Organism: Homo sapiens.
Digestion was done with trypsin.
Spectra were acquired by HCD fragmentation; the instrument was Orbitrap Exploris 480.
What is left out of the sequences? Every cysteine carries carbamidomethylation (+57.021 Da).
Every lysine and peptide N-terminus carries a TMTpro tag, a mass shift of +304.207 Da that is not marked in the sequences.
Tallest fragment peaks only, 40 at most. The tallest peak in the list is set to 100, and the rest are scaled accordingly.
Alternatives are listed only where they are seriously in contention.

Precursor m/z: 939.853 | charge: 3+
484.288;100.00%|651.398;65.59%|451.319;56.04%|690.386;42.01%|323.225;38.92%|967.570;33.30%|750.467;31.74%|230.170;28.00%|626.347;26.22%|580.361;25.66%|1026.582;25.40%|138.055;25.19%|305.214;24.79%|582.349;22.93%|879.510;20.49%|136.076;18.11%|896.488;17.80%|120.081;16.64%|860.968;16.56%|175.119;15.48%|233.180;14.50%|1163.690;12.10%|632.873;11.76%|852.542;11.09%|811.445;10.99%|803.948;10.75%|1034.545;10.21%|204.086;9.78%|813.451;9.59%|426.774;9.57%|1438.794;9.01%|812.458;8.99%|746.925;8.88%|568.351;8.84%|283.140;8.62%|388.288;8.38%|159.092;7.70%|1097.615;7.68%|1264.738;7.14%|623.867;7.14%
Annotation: y1+ +K 451.319 | y2+ +E 580.361 | y3+ +A 651.398 | y4+ +V 750.467 | y5+ +E 879.510 | y6+ +F 1026.582 | y7+ +A 1097.615 | y10+ +LNN 1438.794 | b2+ +KD 852.542 | b2++ 426.774 | b3+ +D 967.570 | b3++ 484.288 | b5+ +PV 1163.690 | b5++ 582.349 | b6+ +T 1264.738 | b6++ 632.873 | b7++ +N(deam) 690.386 | b8++ +L 746.925 | b9++ +N 803.948 | b10++ +N 860.968 | b11++ +A 896.488 | b13++ +FE 1034.545 | b6-H2O++ 623.867 | immonium F 120.081 | cleaved tag 305.214
Hits:
1) KDDPVTN(deam)LNNAFEVAEK	99%
PTMs: deamidation on N7; Chemical formula: C106[13C]21H204N24[15N]6O40; Share of listed intensity explained: 72%; Cleavages seen: 14 of 16; Protein's organism: Homo sapiens; Precursor neutral mass: 2816.537 Da; Order taken from the database: K1-D2, P4-V5